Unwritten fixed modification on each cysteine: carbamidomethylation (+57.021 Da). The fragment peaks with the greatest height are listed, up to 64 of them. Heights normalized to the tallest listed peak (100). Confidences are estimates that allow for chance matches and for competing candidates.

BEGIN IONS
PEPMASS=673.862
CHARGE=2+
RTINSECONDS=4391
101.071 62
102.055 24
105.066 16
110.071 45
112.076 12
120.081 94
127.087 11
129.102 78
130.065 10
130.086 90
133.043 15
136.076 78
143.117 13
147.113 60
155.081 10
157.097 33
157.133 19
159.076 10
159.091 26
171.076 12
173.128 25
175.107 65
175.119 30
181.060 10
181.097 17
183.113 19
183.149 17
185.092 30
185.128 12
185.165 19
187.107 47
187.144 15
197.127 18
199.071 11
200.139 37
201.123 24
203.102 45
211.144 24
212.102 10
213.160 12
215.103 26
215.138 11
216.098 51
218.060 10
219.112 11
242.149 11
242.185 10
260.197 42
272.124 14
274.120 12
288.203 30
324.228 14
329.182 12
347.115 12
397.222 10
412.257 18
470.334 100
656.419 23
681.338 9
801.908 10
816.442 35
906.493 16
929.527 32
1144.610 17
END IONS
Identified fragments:
101.071 → immonium Q
129.102 → y1-H2O
130.086 → y1-NH3
133.043 → immonium C(cam)
147.113 → y1
159.091 → immonium W
175.107 → a2
185.092 → b2-H2O
203.102 → b2
242.185 → y2-H2O
260.197 → y2
272.124 → b3-H2O
324.228 → int. PLL
329.182 → int. SQL
397.222 → int. WPL
470.334 → y4
656.419 → y5
816.442 → y6
929.527 → y7
1144.610 → y9
Proposed peptide: TTSQLCWPLLK, 0.99
Modified residues: only the fixed ones
Elemental formula: C61H99N15O17S
Calculated monoisotopic mass: 1345.7064 Da
Explained intensity: 45%
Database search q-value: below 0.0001
Protein match: Exportin-5 (XPO5, Q9HAV4)
Organism: Homo sapiens
Order not fixed by the main ion series: S3-Q4, P8-L9

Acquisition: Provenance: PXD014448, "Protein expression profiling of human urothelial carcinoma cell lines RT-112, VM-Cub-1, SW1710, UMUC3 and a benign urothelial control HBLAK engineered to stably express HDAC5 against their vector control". Sample species: Homo sapiens. Sample details: strain: UM-UC-3; material: cultured cells; genotype: HDAC5 overexpression (lentiviral); health: urothelial carcinoma; medium: DMEM GlutaMAX with 10% fetal calf serum. For digestion, trypsin was used. The instrument was Q Exactive, and the fragmentation method was HCD.